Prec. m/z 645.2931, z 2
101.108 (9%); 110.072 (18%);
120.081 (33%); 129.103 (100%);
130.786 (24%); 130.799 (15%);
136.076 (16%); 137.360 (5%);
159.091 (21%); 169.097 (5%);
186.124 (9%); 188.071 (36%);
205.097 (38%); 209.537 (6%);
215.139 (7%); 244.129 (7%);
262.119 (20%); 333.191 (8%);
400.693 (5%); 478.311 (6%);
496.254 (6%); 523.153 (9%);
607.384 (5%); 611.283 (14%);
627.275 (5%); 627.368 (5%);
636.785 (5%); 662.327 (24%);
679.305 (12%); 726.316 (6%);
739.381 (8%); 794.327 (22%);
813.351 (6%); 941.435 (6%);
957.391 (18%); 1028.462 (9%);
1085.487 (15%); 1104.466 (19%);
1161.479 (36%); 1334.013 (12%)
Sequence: KGFYDKDSSGW
Certainty: 99%
Other possibilities: none close
Formula: C59H80N14O19
Calculated monoisotopic mass: 1288.5724 Da
Precursor mass error: -0.6 ppm
Cleavages seen: 9 of 10
Order taken from the database: D7-S8
Assigned peaks: 101.108 (a1) | 120.081 (Imm-F) | 136.076 (Imm-Y) | 159.091 (Imm-W) | 169.097 (b2-NH3) | 186.124 (b2) | 205.097 (y1) | 244.129 (internal-DK) | 262.119 (y2) | 333.191 (b3) | 496.254 (b4) | 611.283 (b5) | 636.785 (parent-NH3 2+) | 679.305 (y6) | 739.381 (b6) | 794.327 (y7) | 941.435 (b8) | 957.391 (y8) | 1028.462 (b9) | 1085.487 (b10) | 1104.466 (y9) | 1161.479 (y10)

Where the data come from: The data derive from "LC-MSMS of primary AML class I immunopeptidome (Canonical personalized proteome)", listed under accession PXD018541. The specimen is from Homo sapiens. Sample conditions: material: leukemic blasts; clinical group: acute myeloid leukemia; extract: MHC class I peptides. Sample preparation did not include digestion with a protease. The mass spectrometer was Q Exactive HF.